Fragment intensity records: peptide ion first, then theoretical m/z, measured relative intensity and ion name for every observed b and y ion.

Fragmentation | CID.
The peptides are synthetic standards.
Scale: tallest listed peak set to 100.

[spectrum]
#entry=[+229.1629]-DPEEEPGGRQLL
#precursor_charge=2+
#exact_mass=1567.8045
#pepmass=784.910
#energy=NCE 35
Product m/z  Abund  Ion
345.197  61  b_1
529.346  1  y_4
571.292  14  b_3
586.367  2  y_5
598.791  13  b_9 2+
612.815  2  y_11 2+
643.389  2  y_6
662.820  11  b_10 2+
700.335  27  b_4
719.362  16  b_11 2+
740.441  68  y_7
829.378  60  b_5
869.484  18  y_8
983.452  3  b_7
998.527  15  y_9
1040.473  3  b_8
1127.569  2  y_10
1224.622  100  y_11

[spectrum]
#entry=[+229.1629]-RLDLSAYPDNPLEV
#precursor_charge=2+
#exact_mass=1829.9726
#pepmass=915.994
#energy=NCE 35
Product m/z  Abund  Ion
386.271  2  b_1
457.266  7  y_4
499.355  2  b_2
524.803  5  b_7 2+
571.309  6  y_5
573.329  2  b_8 2+
614.382  24  b_3
630.843  40  b_9 2+
686.336  4  y_6
687.864  24  b_10 2+
727.466  44  b_4
736.391  18  b_11 2+
783.388  19  y_7
792.933  29  b_12 2+
814.498  2  b_5
857.454  100  b_13 2+
885.536  12  b_6
946.452  5  y_8
1048.599  46  b_7
1145.652  1  b_8
1217.605  2  y_11
1260.679  26  b_9
1374.721  15  b_10
1584.858  2  b_12

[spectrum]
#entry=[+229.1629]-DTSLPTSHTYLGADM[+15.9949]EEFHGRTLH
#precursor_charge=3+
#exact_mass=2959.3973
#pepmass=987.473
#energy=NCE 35
Product m/z  Abund  Ion
345.197  29  b_1
446.245  12  b_2
526.310  6  y_4
533.277  12  b_3
534.780  12  b_8 2+
563.275  12  y_9 2+
583.331  35  y_5
585.304  35  b_9 2+
636.793  6  y_10 2+
646.361  41  b_4
666.835  35  b_10 2+
694.307  12  y_11 2+
720.390  29  y_6
723.377  47  b_11 2+
729.825  6  y_12 2+
743.414  24  b_5
751.888  29  b_12 2+
758.336  24  y_13 2+
787.407  41  b_13 2+
814.878  24  y_14 2+
844.461  18  b_6
844.920  100  b_14 2+
867.458  29  y_7
896.410  24  y_15 2+
918.438  47  b_15 2+
931.493  29  b_7
946.933  65  y_16 2+
996.501  6  y_8
1015.463  18  y_17 2+
1047.480  24  b_17 2+
1068.552  6  b_8
1109.503  6  y_19 2+
1121.015  12  b_18 2+
1125.544  24  y_9
1158.029  29  y_20 2+
1189.544  29  b_19 2+
1214.571  6  y_21 2+
1272.579  24  y_10
1296.105  6  b_21 2+
1308.611  18  y_23 2+
1332.663  12  b_10
1346.629  24  b_22 2+
1387.606  18  y_11
1403.171  65  b_23 2+
1445.747  12  b_11
1515.665  24  y_13
1628.749  6  y_14
1688.833  6  b_14
1791.812  6  y_15

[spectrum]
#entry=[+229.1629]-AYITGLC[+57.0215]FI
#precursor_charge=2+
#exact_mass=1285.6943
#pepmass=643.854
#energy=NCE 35
Product m/z  Abund  Ion
279.170  20  y_2
301.207  5  b_1
439.201  62  y_3
464.271  8  b_2
552.285  11  y_4
577.355  100  b_3
609.307  20  y_5
678.402  12  b_4
710.354  36  y_6
735.424  6  b_5
823.438  5  y_7
848.508  77  b_6
986.502  3  y_8
1008.539  66  b_7
1155.607  6  b_8

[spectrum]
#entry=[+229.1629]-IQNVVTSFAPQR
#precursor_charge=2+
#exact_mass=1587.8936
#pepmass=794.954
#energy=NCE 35
Product m/z  Abund  Ion
343.254  52  b_1
400.230  25  y_3
471.313  45  b_2
585.356  47  b_3
618.336  16  y_5
684.424  63  b_4
705.368  24  y_6
783.493  32  b_5
806.416  40  y_7
884.540  23  b_6
905.484  68  y_8
971.572  16  b_7
1004.552  25  y_9
1118.595  1  y_10
1118.641  65  b_8
1189.678  85  b_9
1246.654  100  y_11
1414.789  14  b_11

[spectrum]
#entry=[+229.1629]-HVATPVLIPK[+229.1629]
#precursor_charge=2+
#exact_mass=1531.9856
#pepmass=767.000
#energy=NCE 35
Product m/z  Abund  Ion
367.229  15  b_1
368.221  2  b_5 2+
376.276  18  y_1
417.755  2  b_6 2+
466.298  21  b_2
473.328  100  y_2
474.297  18  b_7 2+
530.839  1  b_8 2+
537.335  21  b_3
583.889  1  y_9 2+
586.413  12  y_3
638.382  44  b_4
699.497  9  y_4
735.435  17  b_5
798.565  2  y_5
834.503  9  b_6
895.618  45  y_6
947.588  21  b_7
996.665  12  y_7
1060.672  51  b_8
1067.703  20  y_8
1157.724  5  b_9
1166.771  10  y_9

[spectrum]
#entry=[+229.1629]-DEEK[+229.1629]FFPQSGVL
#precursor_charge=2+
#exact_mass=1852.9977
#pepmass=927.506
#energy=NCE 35
Product m/z  Abund  Ion
345.197  4  b_1
474.240  4  b_2
600.335  19  y_6
603.282  6  b_3
627.842  27  b_6 2+
676.369  5  b_7 2+
740.398  35  b_8 2+
747.404  5  y_7
783.914  20  b_9 2+
812.425  67  b_10 2+
861.959  100  b_11 2+
894.472  1  y_8
960.540  7  b_4
1107.609  17  b_5
1251.730  7  y_9
1254.677  64  b_6
1380.772  4  y_10
1479.788  2  b_8
1509.815  6  y_11

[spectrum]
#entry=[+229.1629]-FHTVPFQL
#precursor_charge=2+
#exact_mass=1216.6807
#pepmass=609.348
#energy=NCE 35
Product m/z  Abund  Ion
260.160  5  y_2
407.229  1  y_3
479.771  3  b_6 2+
504.282  72  y_4
514.298  3  b_2
543.800  23  b_7 2+
615.345  3  b_3
714.414  100  b_4
958.535  5  b_6

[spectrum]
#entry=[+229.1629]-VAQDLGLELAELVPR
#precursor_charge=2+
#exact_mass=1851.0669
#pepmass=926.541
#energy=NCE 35
Product m/z  Abund  Ion
272.172  7  y_2
329.239  12  b_1
399.248  3  y_7 2+
400.276  16  b_2
484.324  23  y_4
520.311  3  y_9 2+
528.334  32  b_3
605.364  22  y_11 2+
613.367  6  y_5
643.361  77  b_4
662.877  9  y_12 2+
684.404  19  y_6
726.906  14  y_13 2+
756.445  32  b_5
762.425  7  y_14 2+
797.488  30  y_7
813.467  55  b_6
926.531  1  y_8
1039.615  10  y_9
1055.593  33  b_8
1096.636  23  y_10
1168.677  20  b_9
1209.720  100  y_11
1239.715  10  b_10
1324.747  23  y_12
1368.757  26  b_11
1452.806  10  y_13
1481.841  12  b_12
1523.843  41  y_14
1580.910  17  b_13
1677.962  12  b_14